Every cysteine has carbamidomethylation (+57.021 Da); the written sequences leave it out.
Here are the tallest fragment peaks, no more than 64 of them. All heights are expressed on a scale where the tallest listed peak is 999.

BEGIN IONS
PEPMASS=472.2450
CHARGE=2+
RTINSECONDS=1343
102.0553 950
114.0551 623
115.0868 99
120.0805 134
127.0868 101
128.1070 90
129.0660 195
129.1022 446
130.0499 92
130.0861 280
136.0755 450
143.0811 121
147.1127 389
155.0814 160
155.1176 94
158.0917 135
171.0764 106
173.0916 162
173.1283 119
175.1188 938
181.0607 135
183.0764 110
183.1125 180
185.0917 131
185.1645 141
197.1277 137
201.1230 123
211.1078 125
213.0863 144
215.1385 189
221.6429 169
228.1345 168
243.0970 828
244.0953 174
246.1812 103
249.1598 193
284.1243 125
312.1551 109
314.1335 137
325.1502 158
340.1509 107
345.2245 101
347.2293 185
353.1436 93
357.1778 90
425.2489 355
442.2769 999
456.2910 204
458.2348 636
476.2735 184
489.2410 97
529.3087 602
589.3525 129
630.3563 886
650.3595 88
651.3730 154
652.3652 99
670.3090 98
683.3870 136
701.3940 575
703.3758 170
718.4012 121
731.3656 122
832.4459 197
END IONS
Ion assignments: 102.0553 Imm-E; 114.0551 b1+; 127.0868 int(PG-CO); 155.0814 int(PG); 158.0917 y1-NH3+; 173.0916 int(AT); 175.1188 y1+; 185.0917 int(SP); 221.6429 y4++; 243.0970 b2+; 314.1335 b3+; 345.2245 y3+; 357.1778 int(ATSP); 425.2489 y4-NH3+; 442.2769 y4+; 529.3087 y5+; 630.3563 y6+; 683.3870 y7-H2O+; 701.3940 y7+
Putative peptide: (+42.01)-AEATSPGLR
Estimated confidence: confident, 99%
Modifications: acetylation on the N-terminus
Mass error: -1.7 ppm
Share of listed intensity explained: 51%
Order not fixed by the main ion series: G7-L8

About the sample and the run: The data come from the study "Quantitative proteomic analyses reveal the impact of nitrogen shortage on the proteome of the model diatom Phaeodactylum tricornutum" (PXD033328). Organism(s): Phaeodactylum tricornutum. Recorded for this sample: strain: Pt1 CCMP2561; material: cells; time: 7 days. Proteins were subjected to digestion with trypsin. Instrument = Q Exactive HF; fragmentation = HCD.